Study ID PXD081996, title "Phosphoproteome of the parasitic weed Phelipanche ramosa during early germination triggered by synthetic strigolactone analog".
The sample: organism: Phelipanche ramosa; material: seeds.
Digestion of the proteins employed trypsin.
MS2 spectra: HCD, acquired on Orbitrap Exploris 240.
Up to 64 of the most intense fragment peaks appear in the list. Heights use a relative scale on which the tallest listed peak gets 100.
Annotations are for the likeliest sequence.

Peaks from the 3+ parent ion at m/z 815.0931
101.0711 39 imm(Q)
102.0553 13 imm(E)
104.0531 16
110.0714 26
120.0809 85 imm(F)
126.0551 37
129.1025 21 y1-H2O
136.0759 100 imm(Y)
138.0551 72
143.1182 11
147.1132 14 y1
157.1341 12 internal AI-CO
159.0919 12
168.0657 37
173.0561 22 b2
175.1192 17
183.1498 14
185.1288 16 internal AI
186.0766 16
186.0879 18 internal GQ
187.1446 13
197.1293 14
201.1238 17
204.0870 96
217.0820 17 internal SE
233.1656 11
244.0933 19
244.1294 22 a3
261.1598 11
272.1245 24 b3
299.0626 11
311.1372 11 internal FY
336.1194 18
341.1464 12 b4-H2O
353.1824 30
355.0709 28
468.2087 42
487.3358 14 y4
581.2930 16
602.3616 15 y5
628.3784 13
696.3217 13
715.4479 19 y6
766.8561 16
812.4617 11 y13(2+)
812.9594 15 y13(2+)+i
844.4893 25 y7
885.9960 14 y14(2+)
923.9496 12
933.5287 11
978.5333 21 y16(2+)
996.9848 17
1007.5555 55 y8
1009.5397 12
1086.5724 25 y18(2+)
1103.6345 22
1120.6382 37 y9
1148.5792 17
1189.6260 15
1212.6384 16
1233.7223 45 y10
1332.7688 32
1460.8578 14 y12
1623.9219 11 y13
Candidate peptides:
* DGVSEGQFYQVLLYELDAIRK: confident, 99%
Mods: none; Formula: C111H171N27O35; Error: +5.9 ppm; Explained intensity: 49%; Bond coverage: 14 of 20; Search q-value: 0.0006; Observed mass: 2442.257 Da; Stretches of unproven order: D1-G2, S4-E5, G6-Q7, Q10-V11, A18-R20